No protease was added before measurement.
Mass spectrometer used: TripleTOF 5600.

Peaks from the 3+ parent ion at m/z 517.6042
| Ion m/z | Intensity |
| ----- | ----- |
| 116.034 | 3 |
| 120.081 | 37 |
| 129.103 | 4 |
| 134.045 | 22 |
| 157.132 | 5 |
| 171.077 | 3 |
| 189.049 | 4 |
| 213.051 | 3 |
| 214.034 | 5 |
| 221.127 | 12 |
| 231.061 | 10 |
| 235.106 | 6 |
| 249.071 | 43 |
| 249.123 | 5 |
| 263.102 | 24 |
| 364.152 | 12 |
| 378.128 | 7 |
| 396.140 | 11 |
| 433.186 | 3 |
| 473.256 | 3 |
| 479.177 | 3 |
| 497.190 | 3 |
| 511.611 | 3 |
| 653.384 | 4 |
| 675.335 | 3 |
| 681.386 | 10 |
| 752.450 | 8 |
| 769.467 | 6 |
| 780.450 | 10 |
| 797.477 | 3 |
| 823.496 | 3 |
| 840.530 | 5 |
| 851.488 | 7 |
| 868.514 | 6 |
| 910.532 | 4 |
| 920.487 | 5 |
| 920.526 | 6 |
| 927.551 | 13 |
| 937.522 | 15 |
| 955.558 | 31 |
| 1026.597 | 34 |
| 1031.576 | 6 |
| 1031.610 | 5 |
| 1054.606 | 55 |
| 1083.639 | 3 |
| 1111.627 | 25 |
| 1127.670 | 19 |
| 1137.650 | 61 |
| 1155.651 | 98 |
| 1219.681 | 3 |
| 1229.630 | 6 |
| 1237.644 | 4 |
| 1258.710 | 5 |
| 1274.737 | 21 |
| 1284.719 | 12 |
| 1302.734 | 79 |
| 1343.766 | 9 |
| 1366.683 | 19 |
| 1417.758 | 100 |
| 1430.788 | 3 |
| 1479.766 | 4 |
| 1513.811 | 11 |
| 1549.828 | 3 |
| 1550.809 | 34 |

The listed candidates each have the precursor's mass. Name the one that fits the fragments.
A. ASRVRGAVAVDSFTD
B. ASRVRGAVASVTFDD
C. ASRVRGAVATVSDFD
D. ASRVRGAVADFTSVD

B; ASRVRGAVASVTFDD. Ion types: b and y; matched: 5 for A, 12 for B, 7 for C and 5 for D.

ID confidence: 99%
Marked peaks:
mz,ion
116.034,y1-H2O+
120.081,immonium F
134.045,y1+
221.127,int(TF-CO)
231.061,y2-H2O+
235.106,int(FD-CO)
249.071,y2+
249.123,int(TF)
263.102,int(FD)
364.152,int(TFD)
378.128,y3-H2O+
396.140,y3+
479.177,y4-H2O+
497.190,y4+
681.386,b7-NH3+
780.450,b8-NH3+
797.477,b8+
851.488,b9-NH3+
868.514,b9+
927.551,a10+
937.522,b10-H2O+
955.558,b10+
1054.606,b11+
1127.670,a12+
1137.650,b12-H2O+
1155.651,b12+
1274.737,a13+
1284.719,b13-H2O+
1302.734,b13+
1417.758,b14+
1479.766,y14+